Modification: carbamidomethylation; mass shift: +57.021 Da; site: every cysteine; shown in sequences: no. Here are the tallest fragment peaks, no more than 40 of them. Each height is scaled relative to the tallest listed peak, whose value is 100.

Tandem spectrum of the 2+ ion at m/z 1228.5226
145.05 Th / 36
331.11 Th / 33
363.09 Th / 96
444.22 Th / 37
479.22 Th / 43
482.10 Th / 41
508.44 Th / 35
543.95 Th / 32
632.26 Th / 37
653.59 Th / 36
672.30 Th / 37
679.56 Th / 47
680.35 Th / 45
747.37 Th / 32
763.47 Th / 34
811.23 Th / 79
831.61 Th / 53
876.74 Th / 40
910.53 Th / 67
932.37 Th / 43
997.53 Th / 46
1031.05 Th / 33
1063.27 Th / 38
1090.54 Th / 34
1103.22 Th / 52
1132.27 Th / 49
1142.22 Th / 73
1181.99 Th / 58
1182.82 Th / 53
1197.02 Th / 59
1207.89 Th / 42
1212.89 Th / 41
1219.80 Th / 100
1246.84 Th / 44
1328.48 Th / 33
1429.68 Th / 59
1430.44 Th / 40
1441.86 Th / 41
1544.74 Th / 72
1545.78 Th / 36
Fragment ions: y4 (508.44) | y7 +MGD (811.23) | y8 +V (910.53) | y12(2+) (672.30) | y13 +S (1429.68) | y14 +D (1544.74) | b3 +CSD (363.09) | precursor-18(2+) (1219.80) | y14 M+1 (1545.78)
Best hit: CSDFSTTIDSSLTMVMGDDM(ox)VK (confidence 0.90)
Modified residues: oxidation on M20
Theoretical neutral mass: 2455.0263 Da
Precursor error: +1.8 ppm
Share of listed intensity explained: 30%
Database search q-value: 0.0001
Measured neutral mass: 2455.031 Da
Order taken from the database: C1-D3, F4-I8, S11-M14, M16-D18, D19-K22

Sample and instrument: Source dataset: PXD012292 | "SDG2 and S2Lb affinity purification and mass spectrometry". The sample was prepared from Arabidopsis thaliana. The digest was prepared with trypsin. Mass spectrometer: Orbitrap Fusion. Fragment m/z values are accurate only to about 0.5.